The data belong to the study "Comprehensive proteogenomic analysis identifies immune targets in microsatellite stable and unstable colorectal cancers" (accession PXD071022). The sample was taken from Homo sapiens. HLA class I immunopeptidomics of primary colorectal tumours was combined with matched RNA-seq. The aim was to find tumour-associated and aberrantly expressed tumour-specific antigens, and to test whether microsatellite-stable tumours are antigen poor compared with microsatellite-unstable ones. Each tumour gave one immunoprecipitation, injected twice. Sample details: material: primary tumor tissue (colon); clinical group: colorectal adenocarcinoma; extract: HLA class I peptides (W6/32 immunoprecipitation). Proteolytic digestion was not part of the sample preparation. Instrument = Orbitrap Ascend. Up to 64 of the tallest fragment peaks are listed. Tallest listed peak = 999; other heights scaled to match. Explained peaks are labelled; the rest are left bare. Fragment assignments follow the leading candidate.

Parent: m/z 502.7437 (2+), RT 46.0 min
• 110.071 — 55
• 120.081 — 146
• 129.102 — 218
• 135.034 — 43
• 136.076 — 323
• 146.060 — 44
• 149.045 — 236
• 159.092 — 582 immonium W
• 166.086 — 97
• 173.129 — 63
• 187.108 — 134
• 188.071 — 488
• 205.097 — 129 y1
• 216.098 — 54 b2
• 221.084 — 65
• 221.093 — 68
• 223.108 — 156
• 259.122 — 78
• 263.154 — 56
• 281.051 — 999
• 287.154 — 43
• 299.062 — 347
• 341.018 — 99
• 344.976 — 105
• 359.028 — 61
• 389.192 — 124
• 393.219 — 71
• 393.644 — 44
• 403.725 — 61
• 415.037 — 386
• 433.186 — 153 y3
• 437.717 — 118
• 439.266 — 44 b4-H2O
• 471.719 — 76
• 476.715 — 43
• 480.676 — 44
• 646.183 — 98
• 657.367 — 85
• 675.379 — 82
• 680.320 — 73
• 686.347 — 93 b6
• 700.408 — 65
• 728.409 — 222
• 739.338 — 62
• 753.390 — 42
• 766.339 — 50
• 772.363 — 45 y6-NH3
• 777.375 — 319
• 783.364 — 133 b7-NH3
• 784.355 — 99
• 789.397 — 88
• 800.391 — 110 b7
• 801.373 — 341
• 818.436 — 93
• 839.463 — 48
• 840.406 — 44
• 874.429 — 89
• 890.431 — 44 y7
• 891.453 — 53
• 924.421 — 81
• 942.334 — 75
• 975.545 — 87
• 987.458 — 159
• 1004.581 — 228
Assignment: NTKLDNNW
P(correct): 98%
Mods: none | Precursor mass error: +0.5 ppm | Intensity explained: 16% | Protein match: Galectin-3 (LGALS3, P17931) | Residues: 174-181 | Species: Homo sapiens | Order not shown by the fragments: K3-D5